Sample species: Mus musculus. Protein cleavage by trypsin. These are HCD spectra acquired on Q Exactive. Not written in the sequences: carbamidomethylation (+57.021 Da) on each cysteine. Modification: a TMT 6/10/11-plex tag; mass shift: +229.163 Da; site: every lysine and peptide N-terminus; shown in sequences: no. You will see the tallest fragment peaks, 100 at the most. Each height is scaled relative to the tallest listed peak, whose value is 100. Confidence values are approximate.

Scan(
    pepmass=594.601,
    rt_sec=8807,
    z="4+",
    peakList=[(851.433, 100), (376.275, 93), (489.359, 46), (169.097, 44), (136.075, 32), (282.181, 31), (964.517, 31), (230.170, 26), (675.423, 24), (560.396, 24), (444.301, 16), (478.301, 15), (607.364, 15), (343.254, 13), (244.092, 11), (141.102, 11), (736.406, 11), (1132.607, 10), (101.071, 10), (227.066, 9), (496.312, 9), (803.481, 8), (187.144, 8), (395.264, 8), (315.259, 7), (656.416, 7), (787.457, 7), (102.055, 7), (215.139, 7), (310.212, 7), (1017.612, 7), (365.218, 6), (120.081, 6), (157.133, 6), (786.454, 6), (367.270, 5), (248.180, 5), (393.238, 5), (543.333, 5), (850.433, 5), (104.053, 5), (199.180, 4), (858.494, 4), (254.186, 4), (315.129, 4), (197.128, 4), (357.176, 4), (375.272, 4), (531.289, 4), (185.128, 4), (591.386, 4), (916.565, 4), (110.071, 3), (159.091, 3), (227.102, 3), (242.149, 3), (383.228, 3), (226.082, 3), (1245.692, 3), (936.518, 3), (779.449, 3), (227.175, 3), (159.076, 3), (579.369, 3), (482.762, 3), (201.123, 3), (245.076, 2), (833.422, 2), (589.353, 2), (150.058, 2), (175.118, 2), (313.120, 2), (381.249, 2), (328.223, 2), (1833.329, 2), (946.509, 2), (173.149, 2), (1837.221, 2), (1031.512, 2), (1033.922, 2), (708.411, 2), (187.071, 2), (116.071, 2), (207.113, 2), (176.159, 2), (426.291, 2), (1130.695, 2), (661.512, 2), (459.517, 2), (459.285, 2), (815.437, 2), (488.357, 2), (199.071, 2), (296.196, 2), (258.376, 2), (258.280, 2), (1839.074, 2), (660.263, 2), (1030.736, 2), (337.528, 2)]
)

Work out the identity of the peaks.
376.275 = y1, 489.359 = y2, 560.396 = y3, 675.423 = y4, 803.481 = y5, 916.565 = y6, 1017.612 = y7, 1130.695 = y8, 343.254 = b1, 444.301 = b2, 607.364 = b3, 736.406 = b4, 851.433 = b5, 964.517 = b6, 1132.607 = b8, 1245.692 = b9, 786.454 = y5-NH3, 393.238 = y5-H2O++, 426.291 = b2-H2O, 589.353 = b3-H2O, 833.422 = b5-H2O, 946.509 = b6-H2O, 315.259 = a1, 579.369 = a3, 708.411 = a4, 936.518 = a6, 141.102 = internal PA-CO, 157.133 = internal AI-CO, 159.076 = internal DA-CO, 169.097 = internal PA, 185.128 = internal AI, 187.071 = internal DA, 187.144 = internal IT-CO, 197.128 = internal IT-H2O, 199.180 = internal II-CO, 215.139 = internal IT, 227.066 = internal ED-H2O, 227.175 = internal II, 242.149 = internal IQ, 244.092 = internal QD, 245.076 = internal ED, 282.181 = internal LPA, 310.212 = internal IIT-H2O, 315.129 = internal QDA, 328.223 = internal IIT, 357.176 = internal IQD, 395.264 = internal LPAI, 496.312 = internal PAIIT, 101.071 = immonium Q, 102.055 = immonium E, 136.075 = immonium Y, 230.170 = cleaved tag

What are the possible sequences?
{"ITYEDLPAIITIQDAIK": "confident, 99%"}

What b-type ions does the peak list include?
b1, b2, b3, b4, b5, b6, b8 and b9.